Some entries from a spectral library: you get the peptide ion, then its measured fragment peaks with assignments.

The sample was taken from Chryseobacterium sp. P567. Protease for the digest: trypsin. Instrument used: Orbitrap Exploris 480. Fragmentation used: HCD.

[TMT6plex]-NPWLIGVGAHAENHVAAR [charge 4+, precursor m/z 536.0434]
110.071 100 immonium H
120.081 14
136.076 21
157.097 5
159.092 9 immonium W
169.097 3
171.113 14
175.119 16 y1
181.097 5
181.108 5
198.632 16
199.108 4
202.078 15
209.103 13
212.629 8
214.119 7 GVG internal
230.170 24 whole tag
246.156 5 y2
248.181 11
249.160 4
255.651 5
266.125 5 GAH internal
269.651 37
280.141 3 AHA internal
284.139 4
285.134 3
287.192 8
300.179 53
314.176 12
317.193 11 y3
318.177 7
344.213 36 b1
345.698 5
351.182 4
354.702 4
357.211 4
359.696 21
368.701 7
376.276 25
383.215 4
396.256 10
416.262 7 y4
422.215 4 NHVA internal
424.251 37
441.226 4
441.267 13 b2
444.269 16
450.230 4
451.258 4
486.821 3
489.360 14
502.755 20 y9 2+
505.320 4
510.299 11
514.255 6
515.306 4
522.354 3
538.294 37
539.783 3
545.820 3
548.292 9
553.320 8 y5
565.830 12
566.784 13 y11 2+
571.366 9
576.356 7
596.346 5
599.350 10 a3
603.403 31
610.342 15
611.376 6
616.316 4 y12 2+
622.368 8
627.346 36 b3
636.325 4
644.829 19 y13 2+
660.374 5
667.364 8 y6
700.409 14
701.363 6
701.872 8
703.903 10
712.435 5 a4
723.426 5
724.892 4
740.430 30 b4
750.471 35
754.427 4
796.405 19 y7
810.458 5
866.476 4
867.441 29 y8
884.502 4
887.531 12
910.532 4 b6
958.568 6
1004.499 12 y9
1029.603 5
1130.649 3
1132.558 5 y11
Confidence: 0.99

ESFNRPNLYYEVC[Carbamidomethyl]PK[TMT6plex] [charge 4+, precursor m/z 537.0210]
110.071 23
116.016 8
119.049 2
120.081 14 immonium F
133.043 46 immonium C(cam)
136.076 75 immonium Y
159.091 3
159.113 2
167.081 3
171.076 3
183.113 3
186.124 2
189.087 2 a2
199.072 3 b2-H2O
202.078 20
212.103 11 PN internal
230.170 20 whole tag
237.168 17 y2 2+
248.181 10
256.093 2
257.172 4
261.639 3
265.118 3 YE-CO internal
281.099 3
293.113 8 YE internal
299.139 5 YY-CO internal
308.177 2
311.171 2
317.183 4 y3 2+
323.135 3
325.187 2 PNL internal
327.134 3 YY internal
329.238 2
343.255 2
376.276 36 y1
400.276 2
401.226 3
414.193 2 b7-H2O 2+
428.307 3
430.286 2
437.214 3
438.218 9
443.280 2
447.313 11
456.337 2
465.742 2
466.212 3
466.799 4
467.300 9
470.736 3 b8-H2O 2+
473.329 100 y2
473.747 3
479.742 4 b8 2+
480.798 8
481.297 20
507.317 3
509.253 2
515.338 3
523.340 8
523.842 19
547.275 3
553.273 2
557.324 4
561.271 4 b9 2+
570.356 4
572.363 4
577.354 3
578.354 8
616.280 3 b5-H2O
631.853 3
633.358 7 y3
634.294 3 b5
649.391 2
664.387 6
671.367 2
701.404 6
742.401 2
770.426 5
788.437 7
809.428 5
820.453 3
827.378 6 b7-H2O
845.385 4 b7
887.501 2
912.469 3
930.478 5 a8
940.461 9 b8-H2O
958.475 9 b8
992.494 2
1016.545 3
1075.530 2
1093.540 5 a9
1103.526 8 b9-H2O
1121.539 12 b9
1256.615 3 a10
1284.609 3 b10
1385.645 3 a11
1386.646 3 a11 M+1
1413.644 5 b11
1414.641 5 b11 M+1
Confidence: 0.99